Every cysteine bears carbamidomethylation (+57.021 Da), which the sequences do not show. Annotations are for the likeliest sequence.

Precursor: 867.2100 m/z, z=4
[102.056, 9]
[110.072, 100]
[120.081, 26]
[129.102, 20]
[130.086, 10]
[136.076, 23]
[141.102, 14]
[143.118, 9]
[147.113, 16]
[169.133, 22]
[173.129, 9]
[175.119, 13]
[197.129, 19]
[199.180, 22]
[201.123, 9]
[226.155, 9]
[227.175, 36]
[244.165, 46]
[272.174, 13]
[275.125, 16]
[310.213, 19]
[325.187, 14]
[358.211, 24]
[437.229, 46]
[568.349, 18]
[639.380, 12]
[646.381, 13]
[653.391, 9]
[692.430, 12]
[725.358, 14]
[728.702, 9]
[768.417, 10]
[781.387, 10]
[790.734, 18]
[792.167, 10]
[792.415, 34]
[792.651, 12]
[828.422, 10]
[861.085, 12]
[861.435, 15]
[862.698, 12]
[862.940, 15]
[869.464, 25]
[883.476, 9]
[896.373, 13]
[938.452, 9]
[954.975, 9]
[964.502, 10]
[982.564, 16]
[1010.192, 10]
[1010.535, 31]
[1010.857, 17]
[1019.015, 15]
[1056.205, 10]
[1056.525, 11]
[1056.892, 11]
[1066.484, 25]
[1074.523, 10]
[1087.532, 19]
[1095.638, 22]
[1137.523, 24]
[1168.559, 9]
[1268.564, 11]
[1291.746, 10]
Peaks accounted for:
- y1 +K, 147.113
- y2 +P, 244.165
- y3 +N, 358.211
- y5 +PL, 568.349
- y6 +A, 639.380
- y7 +E, 768.417
- y8 +T, 869.464
- y9 +L, 982.564
- y10 +L, 1095.638
- y12 2+ +PI, 653.391
- y25 3+, 964.502
- y26 3+ +H, 1010.192
- y27 4+ +H, 792.167
- b3 +IWH, 437.229
- b19 3+, 790.734
- b20 3+ +L, 828.422
- y1-H2O, 129.102
- y1-NH3, 130.086
- y2-H2O, 226.155
- b15-H2O 2+, 938.452
- a2, 272.174
- precursor-NH3 4+, 862.698
- int IL-CO, 199.180
- int IL, 227.175
- int HH, 275.125
- int PLN, 325.187
- immonium E, 102.056
- immonium H, 110.072
- immonium F, 120.081
- immonium Y, 136.076
- y27 4+ isotope, 792.415
- y26 3+ isotope, 1010.535
Rank 1: IWHHTFYNELRVAPEEHPILLTEAPLNPK isolated at M+1
Certainty: 0.85
Not ruled out: IWHHTFYN[Deamidated]ELRVAPEEHPILLTEAPLNPK, probability 0.05
Deamidation and a 13C precursor both add about 1 Da.
Molecular formula: C162H242N42O43 | Monoisotopic mass: 3463.8041 Da | Explained intensity: 61% | Bond coverage: 13 of 28 | Measured neutral mass: 3464.811 Da (M+1 peak) | Stretches of unproven order: I1-W2, T5-H17, P18-I19, P25-L26

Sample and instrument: Taxon: Homo sapiens. The sample: material: formalin-fixed paraffin-embedded tumor tissue; clinical group: diffuse large B-cell lymphoma; mixed: patient tumor and super-SILAC cell line standard; extract: tryptic peptides, strong anion exchange fractionation. Proteins were subjected to digestion with trypsin. For these spectra the fragmentation method was HCD.